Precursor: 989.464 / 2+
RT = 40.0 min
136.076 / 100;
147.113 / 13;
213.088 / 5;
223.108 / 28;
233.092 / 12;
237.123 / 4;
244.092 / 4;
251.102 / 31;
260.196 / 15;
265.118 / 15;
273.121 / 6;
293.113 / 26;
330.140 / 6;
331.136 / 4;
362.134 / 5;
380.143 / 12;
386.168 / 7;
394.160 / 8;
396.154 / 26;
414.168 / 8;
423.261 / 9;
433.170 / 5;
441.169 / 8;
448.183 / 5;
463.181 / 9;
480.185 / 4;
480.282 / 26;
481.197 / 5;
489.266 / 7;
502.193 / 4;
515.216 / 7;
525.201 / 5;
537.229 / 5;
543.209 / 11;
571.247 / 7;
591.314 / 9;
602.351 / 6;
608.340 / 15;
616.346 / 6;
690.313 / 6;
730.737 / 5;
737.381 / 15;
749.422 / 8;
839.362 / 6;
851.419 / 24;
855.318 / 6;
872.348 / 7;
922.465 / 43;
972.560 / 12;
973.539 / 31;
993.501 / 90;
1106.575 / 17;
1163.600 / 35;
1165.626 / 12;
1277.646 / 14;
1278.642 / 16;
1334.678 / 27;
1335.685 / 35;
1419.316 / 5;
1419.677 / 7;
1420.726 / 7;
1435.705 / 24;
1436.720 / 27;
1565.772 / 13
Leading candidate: YSYETGNGIAANEQGYLK
Match confidence: 0.99
Molecular formula: C87H128N22O31
Theoretical neutral mass: 1976.9116 Da
Share of listed intensity explained: 80%
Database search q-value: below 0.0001
Protein's organism: Diaphorina citri
Precursor neutral mass: 1976.913 Da
Explained peaks:
147.113  y1
260.196  y2
423.261  y3
480.282  y4
608.340  y5
737.381  y6
851.419  y7
922.465  y8
993.501  y9
1106.575  y10
1163.600  y11
1277.646  y12
1334.678  y13
1435.705  y14
251.102  b2
414.168  b3
543.209  b4
872.348  b8
591.314  y5-NH3
233.092  b2-H2O
396.154  b3-H2O
525.201  b4-H2O
855.318  b8-NH3
223.108  a2
386.168  a3
515.216  a4
244.092  internal NE
265.118  internal YE-CO
273.121  internal TGN
293.113  internal YE
330.140  internal TGNG
362.134  internal SYE-H2O
380.143  internal SYE
394.160  internal YET
136.076  imm Y
1278.642  y12 isotope
1335.685  y13 isotope
1436.720  y14 isotope

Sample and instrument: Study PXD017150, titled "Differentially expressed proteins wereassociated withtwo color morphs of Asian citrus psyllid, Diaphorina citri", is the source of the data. Sample organism: Diaphorina citri. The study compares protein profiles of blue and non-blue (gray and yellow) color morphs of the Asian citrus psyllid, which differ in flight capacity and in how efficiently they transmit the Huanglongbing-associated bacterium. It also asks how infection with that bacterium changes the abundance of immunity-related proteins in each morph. Digestion protease: trypsin. The instrument used was Q Exactive.